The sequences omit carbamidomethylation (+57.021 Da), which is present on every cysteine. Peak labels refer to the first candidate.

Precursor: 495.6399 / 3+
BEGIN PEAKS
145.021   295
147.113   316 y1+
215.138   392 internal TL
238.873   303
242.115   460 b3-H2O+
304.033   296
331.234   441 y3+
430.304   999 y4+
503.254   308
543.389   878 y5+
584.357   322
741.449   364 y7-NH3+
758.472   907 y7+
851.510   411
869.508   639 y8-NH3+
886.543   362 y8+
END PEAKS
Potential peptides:
1. ASTLLLQNTLVALK: very likely
Theoretical neutral mass: 1483.8974 Da | Error: +0.3 ppm | Explained intensity: 75% | Bond coverage: 6 of 13 | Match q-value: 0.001

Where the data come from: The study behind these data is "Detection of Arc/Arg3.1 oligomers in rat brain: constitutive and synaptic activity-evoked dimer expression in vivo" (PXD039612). Derived from Rattus norvegicus. Proteolytic enzyme: trypsin. Acquisition: HCD on Orbitrap Exploris 480.